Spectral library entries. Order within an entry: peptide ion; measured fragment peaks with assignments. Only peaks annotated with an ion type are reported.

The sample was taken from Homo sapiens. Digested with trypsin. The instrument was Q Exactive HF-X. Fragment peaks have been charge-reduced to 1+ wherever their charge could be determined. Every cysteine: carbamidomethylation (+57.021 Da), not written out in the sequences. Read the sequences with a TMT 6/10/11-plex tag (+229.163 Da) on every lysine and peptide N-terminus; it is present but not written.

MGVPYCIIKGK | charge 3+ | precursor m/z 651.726
133.043 : 8 imm. C(cam), 230.171 : 95 cleaved tag, 233.129 : 7 int PY-28, 261.124 : 6 int PY, 274.122 : 3 int CI, 333.216 : 14 a1,
361.211 : 20 b1, 376.276 : 11 y1, 390.238 : 3 a2, 418.233 : 63 b2, 421.155 : 21 int PYC, 433.298 : 35 y2,
489.306 : 47 a3, 517.301 : 76 b3, 534.239 : 9 int PYCI, 614.354 : 5 b4, 647.323 : 3 int PYCII, 749.423 : 4 a5,
777.417 : 11 b5, 790.557 : 28 y3, 903.640 : 21 y4, 909.455 : 5 a6, 937.449 : 11 b6, 1004.579 : 8 int PYCIIK,
1016.726 : 12 y5, 1022.534 : 3 a7, 1050.532 : 6 b7, 1163.619 : 5 b8, 1176.757 : 16 y6, 1339.819 : 11 y7,
1436.871 : 91 y8, 1520.875 : 4 b9, 1535.938 : 3 y9, 1592.962 : 8 y10, 1953.167 : 100 precursor
Conf.: confident, 99%

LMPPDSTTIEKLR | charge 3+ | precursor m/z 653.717
102.055 : 4 imm. E, 104.053 : 6 imm. M, 175.119 : 21 y1, 230.171 : 100 cleaved tag, 288.204 : 3 y2, 310.141 : 8 int PPD,
315.260 : 17 a1, 343.255 : 40 b1, 446.301 : 7 a2, 474.296 : 41 b2, 645.463 : 9 y3, 757.480 : 4 y4-17,
774.505 : 3 y4, 783.428 : 4 b5, 870.467 : 5 b6, 887.591 : 3 y5, 988.638 : 5 y6, 1176.719 : 33 y8,
1388.797 : 31 y10, 1467.841 : 3 y11-18, 1485.852 : 51 y11
Conf.: confident, 99%

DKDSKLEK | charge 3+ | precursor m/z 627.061
230.171 : 100 cleaved tag, 345.199 : 8 b1, 376.277 : 20 y1, 505.319 : 7 y2, 589.364 : 4 y6^2+, 618.403 : 5 y3,
817.484 : 38 b3, 1062.695 : 72 y5, 1261.775 : 4 b5, 1374.861 : 4 b6, 1503.904 : 7 b7, 1534.982 : 9 y7
Conf.: confident, 98%

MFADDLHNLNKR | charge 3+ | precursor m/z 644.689
110.072 : 71 imm. H, 112.087 : 5 imm. R-17, 120.081 : 19 imm. F, 175.120 : 34 y1, 187.072 : 5 int AD, 230.171 : 100 cleaved tag,
251.150 : 7 int LH, 252.110 : 4 int HN, 333.217 : 11 a1, 361.212 : 18 b1, 508.281 : 8 b2, 579.318 : 6 b3,
629.396 : 7 y3-17, 694.346 : 16 b4, 742.481 : 5 y4-17, 759.507 : 5 y4, 809.373 : 52 b5, 856.523 : 10 y5-17,
873.550 : 11 y5, 922.457 : 16 b6, 993.582 : 5 y6-17, 1010.610 : 16 y6, 1059.518 : 7 b7, 1123.694 : 39 y7,
1173.559 : 8 b8, 1238.720 : 16 y8, 1424.785 : 5 y10, 1571.854 : 11 y11
Conf.: confident, 99%

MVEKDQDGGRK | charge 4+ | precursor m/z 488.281
101.071 : 2 imm. Q, 102.055 : 2 imm. E, 112.087 : 2 imm. R-17, 230.171 : 64 cleaved tag, 333.217 : 4 a1, 361.211 : 8 b1,
376.277 : 19 y1, 460.280 : 7 b2, 473.794 : 4 b4^2+, 515.352 : 8 y2-17, 572.373 : 3 y3-17, 589.323 : 4 b3,
602.335 : 3 int EKD, 629.395 : 8 y4-17, 646.421 : 100 y4, 744.421 : 2 y5-17, 889.507 : 23 y6, 1004.536 : 2 y7,
1061.609 : 34 b5, 1304.694 : 37 b7, 1361.794 : 2 y8, 1589.907 : 3 y10
Conf.: confident, 99%